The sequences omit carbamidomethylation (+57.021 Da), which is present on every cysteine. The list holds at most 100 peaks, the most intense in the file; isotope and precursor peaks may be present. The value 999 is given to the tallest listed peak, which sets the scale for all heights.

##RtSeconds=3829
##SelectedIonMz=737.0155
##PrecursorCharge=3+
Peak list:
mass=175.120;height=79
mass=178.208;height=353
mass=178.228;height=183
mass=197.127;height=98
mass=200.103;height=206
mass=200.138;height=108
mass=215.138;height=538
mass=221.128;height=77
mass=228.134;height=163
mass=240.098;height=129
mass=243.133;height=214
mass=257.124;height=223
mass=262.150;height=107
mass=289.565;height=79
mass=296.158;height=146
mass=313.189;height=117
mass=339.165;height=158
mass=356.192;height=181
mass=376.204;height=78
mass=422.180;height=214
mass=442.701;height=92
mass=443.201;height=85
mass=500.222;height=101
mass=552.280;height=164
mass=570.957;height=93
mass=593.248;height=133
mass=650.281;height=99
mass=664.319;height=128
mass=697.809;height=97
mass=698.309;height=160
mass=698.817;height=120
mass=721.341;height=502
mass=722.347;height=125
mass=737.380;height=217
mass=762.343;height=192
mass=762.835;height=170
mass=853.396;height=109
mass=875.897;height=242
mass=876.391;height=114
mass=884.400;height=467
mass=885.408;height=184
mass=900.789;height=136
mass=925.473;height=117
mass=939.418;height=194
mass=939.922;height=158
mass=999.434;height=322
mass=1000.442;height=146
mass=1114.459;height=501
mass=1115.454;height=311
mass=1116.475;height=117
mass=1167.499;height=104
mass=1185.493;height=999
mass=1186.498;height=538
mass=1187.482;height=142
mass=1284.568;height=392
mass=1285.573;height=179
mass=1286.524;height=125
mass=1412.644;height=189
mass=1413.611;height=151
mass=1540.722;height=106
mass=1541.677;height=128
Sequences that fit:
- ELAQQVQQVADDYGK(+114.04)CSR (confidence 99%)
Formula: C90H145N29O34S
Monoisotopic mass: 2208.0229 Da
Share of listed intensity explained: 77%
Source protein: Probable ATP-dependent RNA helicase DDX17 (DDX17, Q92841)
Taxon: Homo sapiens
Order not shown by the fragments: E1-L2, A3-Q7
Explained peaks: 175.12 y1; 200.10 int AQ; 200.14 int QV-CO; 215.14 a2; 228.13 int QV; 243.13 b2; 257.12 int QQ; 262.15 y2; 296.16 b3-H2O; 313.19 int LAQ; 356.19 int QQV; 422.18 y3; 442.70 y6++; 443.20 y6++ isotope; 500.22 y7++; 552.28 b5-H2O; 593.25 y9++; 664.32 y4; 697.81 y11-H2O++; 698.31 y11-NH3++; 698.82 y11-NH3++ isotope; 721.34 y5; 722.35 y5 isotope; 762.34 y12-NH3++; 875.90 y14-NH3++; 876.39 y14-NH3++ isotope; 884.40 y6; 885.41 y6 isotope; 925.47 b8; 939.42 y15-H2O++; 939.92 y15-H2O++ isotope; 999.43 y7; 1000.44 y7 isotope; 1114.46 y8; 1115.45 y8 isotope; 1167.50 y9-H2O; 1185.49 y9; 1186.50 y9 isotope; 1284.57 y10; 1285.57 y10 isotope; 1412.64 y11

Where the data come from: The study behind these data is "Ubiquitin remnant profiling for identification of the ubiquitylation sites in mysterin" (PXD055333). Organism: Homo sapiens. Experimental condition: strain: HEK293T; material: cells; genotype: mysterin RZ finger mutant (H4509A) overexpression; extract: K-ε-GG ubiquitin remnant peptide enrichment. The digest was prepared with trypsin. These are HCD spectra acquired on Orbitrap Fusion Lumos.